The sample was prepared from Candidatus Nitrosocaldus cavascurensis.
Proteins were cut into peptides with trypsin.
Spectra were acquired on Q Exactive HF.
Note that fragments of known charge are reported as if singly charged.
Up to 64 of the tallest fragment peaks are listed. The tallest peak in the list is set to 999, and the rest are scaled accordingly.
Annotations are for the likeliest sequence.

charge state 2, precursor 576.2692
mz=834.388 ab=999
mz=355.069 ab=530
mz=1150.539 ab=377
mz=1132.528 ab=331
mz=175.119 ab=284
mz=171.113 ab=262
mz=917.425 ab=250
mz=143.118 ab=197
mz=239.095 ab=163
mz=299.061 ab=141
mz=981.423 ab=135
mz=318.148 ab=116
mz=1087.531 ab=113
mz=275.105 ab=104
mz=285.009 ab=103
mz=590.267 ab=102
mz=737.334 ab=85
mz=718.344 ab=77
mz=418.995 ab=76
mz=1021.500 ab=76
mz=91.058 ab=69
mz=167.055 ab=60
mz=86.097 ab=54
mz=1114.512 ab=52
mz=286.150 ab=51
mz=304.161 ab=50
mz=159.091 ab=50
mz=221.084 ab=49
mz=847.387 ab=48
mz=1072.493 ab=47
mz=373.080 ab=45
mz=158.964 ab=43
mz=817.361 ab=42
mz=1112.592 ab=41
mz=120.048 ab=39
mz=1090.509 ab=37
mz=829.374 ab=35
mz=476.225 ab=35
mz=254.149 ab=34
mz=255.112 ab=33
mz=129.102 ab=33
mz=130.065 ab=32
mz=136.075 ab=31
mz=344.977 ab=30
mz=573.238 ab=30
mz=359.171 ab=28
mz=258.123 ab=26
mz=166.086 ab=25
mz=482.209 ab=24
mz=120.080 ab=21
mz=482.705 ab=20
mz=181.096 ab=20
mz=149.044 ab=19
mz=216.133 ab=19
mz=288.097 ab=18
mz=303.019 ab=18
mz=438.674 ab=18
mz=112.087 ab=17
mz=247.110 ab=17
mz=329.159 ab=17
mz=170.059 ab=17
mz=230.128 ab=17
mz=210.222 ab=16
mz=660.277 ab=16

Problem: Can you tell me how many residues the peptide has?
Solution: 9 residues.

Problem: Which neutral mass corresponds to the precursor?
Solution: 1150.524 Da. Working: subtract the proton mass 1.00728 from the m/z, then multiply by 2.

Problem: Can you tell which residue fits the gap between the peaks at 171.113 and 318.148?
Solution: gap=147.035; residue=methionine (M) with oxidation; residue mass=147.035

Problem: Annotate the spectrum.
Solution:
175.12 y1+
476.23 y3+
590.27 y4+
737.33 y5+
834.39 y6+
981.42 y7+
171.11 b2+
318.15 b3+
573.24 y4-NH3+
817.36 y6-NH3+
917.43 y7-CH4SO+
482.21 y7-H2O++
482.71 y7-NH3++
254.15 b3-CH4SO+
143.12 a2+
247.11 int. VM[Oxidation]
359.17 int. PFN
660.28 int. PFNWD
112.09 imm(R-NH3)
120.08 imm(F)
159.09 imm(W)

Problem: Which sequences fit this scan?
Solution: AVM[Oxidation]PFNWDR
How sure: 99%

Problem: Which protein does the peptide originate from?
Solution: Putative S-layer domain protein (NCAV_1577, A0A2K5ASX3), residues 220 to 228.

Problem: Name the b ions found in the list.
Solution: b2 and b3.

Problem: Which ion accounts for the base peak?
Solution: m/z 834.388 corresponds to y6+, i.e. the last 6 residues (PFNWDR), charge 1+.

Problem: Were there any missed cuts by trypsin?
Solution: No missed sites.